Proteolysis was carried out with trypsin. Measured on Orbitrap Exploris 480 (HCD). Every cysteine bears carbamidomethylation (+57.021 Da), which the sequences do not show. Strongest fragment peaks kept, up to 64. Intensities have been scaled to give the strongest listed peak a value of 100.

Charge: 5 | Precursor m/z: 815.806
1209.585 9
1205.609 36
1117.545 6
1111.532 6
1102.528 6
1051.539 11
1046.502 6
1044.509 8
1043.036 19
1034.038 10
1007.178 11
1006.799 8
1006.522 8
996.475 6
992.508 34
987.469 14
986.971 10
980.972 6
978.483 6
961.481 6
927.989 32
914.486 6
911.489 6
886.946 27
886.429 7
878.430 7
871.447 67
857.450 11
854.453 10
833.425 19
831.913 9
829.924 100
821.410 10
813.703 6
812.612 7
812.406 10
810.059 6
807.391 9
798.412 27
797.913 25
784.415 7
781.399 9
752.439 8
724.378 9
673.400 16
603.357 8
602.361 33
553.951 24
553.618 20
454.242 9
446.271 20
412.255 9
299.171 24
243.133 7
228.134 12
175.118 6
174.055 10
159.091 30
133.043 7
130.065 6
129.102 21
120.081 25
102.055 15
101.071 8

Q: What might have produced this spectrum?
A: LNALKPDNRIESEGGFIETW[Dioxidation]NPNNKPFQCAGVALSR, good, 90%

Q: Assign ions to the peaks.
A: 175.118 = y1, 446.271 = y4, 602.361 = y6, 673.400 = y7, 833.425 = y8, 961.481 = y9, 1205.609 = y11, 724.378 = y13²⁺, 781.399 = y14²⁺, 829.924 = y15²⁺, 553.618 = y15³⁺, 886.946 = y16²⁺, 1046.502 = y18²⁺, 228.134 = b2, 299.171 = b3, 412.255 = b4, 797.913 = b15²⁺, 871.447 = b16²⁺, 927.989 = b17²⁺, 992.508 = b18²⁺, 1043.036 = b19²⁺, 821.410 = y15-NH3²⁺, 878.430 = y16-NH3²⁺, 986.971 = y17-H2O²⁺, 987.469 = y17-NH3²⁺, 812.406 = prec-NH3⁵⁺, 243.133 = internal-IE, 454.242 = internal-PNNK, 101.071 = immonium Q, 102.055 = immonium E, 120.081 = immonium F, 133.043 = immonium C(cam), 159.091 = immonium W, 553.951 = y15³⁺+i, 798.412 = b15²⁺+i, 812.612 = prec-NH3⁵⁺+i

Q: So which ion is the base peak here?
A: The signal at m/z 829.924 is annotated y15²⁺: the last 15 residues (PNNKPFQCAGVALSR), charge 2+.